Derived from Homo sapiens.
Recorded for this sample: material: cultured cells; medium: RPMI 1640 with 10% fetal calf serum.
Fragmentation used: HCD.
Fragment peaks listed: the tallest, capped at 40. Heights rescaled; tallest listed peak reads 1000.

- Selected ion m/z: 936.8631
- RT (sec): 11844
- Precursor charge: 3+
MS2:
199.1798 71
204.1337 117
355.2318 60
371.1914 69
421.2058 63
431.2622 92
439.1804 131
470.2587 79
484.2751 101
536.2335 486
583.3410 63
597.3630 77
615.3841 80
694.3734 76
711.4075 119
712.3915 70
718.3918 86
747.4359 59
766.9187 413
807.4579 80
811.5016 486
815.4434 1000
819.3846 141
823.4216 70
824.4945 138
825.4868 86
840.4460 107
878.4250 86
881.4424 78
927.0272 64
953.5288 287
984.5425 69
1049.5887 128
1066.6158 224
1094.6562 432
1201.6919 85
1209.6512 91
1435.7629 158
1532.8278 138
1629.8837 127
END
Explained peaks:
204.1337 → y2
431.2622 → y4
615.3841 → y6
811.5016 → y8
1094.6562 → y11
1435.7629 → y14
718.3918 → y14(2+)
1532.8278 → y15
766.9187 → y15(2+)
1629.8837 → y16
815.4434 → y16(2+)
1049.5887 → y20(2+)
355.2318 → b3
484.2751 → b4
597.3630 → b5
711.4075 → b6
824.4945 → b7
953.5288 → b8
1066.6158 → b9
984.5425 → y19-NH3(2+)
694.3734 → b6-NH3
807.4579 → b7-NH3
199.1798 → a2
371.1914 → internal-IQE
421.2058 → internal-PPPE
439.1804 → internal-PPED
470.2587 → internal-ELNL
536.2335 → internal-PPPED
Leading candidate: IIQELNLEILPPPEDPSVPVALNIGK (prob. 0.99)
Formula: C129H214N30O39; Calculated monoisotopic mass: 2807.5684 Da; Explained intensity: 84%; Neutral mass: 2807.567 Da; Order not fixed by the main ion series: I1-Q3, P13-D15, P16-V18, P19-V20, A21-L22, N23-I24, G25-K26